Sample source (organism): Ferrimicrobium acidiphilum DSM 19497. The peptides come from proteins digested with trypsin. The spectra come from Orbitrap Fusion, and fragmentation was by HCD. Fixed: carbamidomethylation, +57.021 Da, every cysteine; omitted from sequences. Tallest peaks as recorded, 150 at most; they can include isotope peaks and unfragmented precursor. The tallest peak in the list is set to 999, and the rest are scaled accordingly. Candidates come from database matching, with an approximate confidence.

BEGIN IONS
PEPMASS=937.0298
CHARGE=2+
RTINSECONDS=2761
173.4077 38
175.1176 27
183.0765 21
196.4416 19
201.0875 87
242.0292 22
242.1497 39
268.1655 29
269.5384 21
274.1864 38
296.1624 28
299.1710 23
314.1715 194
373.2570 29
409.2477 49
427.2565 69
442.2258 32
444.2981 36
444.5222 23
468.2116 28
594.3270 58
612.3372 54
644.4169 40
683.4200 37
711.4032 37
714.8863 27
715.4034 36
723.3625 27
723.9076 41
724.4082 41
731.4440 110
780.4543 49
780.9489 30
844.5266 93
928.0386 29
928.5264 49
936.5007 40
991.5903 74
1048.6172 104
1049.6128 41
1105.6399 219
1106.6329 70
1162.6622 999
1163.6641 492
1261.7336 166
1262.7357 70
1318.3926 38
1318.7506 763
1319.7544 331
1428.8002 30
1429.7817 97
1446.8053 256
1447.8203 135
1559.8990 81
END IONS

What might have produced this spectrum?
EAILQGVGGGFLSSLAVVR (prob. 99%)

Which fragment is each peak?
y12 1162.66; y14 1318.75; y12 isotope 1163.66; y14 isotope 1319.75; y15 1446.81; y11 1105.64; b3 314.17; y13 1261.73; y15 isotope 1447.82; y7 731.44; y10 1048.62; b15 1429.78; y8 844.53; b2 201.09; y16 1559.90; y9 991.59; y13 isotope 1262.74; b4 427.26; b6-H2O 594.33; b6 612.34; p-NH3++ 928.53; y16++ 780.45; b4-H2O 409.25; y10 isotope 1049.61; y15++ isotope 724.41; y15++ 723.91; y6 644.42; int(LQ) 242.15; y2 274.19; b7 711.40; y15-NH3++ 715.40; y4 444.30; y16++ isotope 780.95; y15-H2O 1428.80; p-H2O++ 928.04; y3 373.26; b3-H2O 296.16; y1 175.12; int(LQG) 299.17; b2-H2O 183.08

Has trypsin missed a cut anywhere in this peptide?
There are none.

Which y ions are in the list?
y1, y2, y3, y4, y6, y7, y8, y9, y10, y11, y12, y13, y14, y15 and y16.

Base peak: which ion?
For m/z 1162.6622, the assignment is y12: the last 12 residues (GGGFLSSLAVVR), charge 1+.

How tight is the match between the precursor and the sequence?
From the calculated m/z, 937.0307, an error of -1.0 ppm follows.